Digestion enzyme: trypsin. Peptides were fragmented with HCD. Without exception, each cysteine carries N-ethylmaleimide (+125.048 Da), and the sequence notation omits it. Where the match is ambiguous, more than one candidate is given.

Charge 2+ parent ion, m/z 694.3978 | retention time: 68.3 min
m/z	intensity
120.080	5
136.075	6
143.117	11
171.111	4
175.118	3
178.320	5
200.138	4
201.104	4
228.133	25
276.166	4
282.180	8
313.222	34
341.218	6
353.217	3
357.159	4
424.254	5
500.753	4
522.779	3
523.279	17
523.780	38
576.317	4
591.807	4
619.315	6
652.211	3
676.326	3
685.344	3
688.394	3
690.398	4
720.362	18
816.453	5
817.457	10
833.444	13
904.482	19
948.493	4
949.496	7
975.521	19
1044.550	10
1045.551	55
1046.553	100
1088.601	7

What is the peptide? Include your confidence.
LSVLAAITSTQQR [almost certain]

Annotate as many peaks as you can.
175.118,y(1)
619.315,y(5)
720.362,y(6)
833.444,y(7)
904.482,y(8)
975.521,y(9)
1088.601,y(10)
282.180,b(3)-H2O
Probably mixed in: LGGIPMGAIAVETR/2 at m/z 692.88, with b(2) 171.111, b(3) 228.133, y(2) 276.166, b(4) 341.218, y(6) 688.394, y(8) 816.453, y(10) 1044.550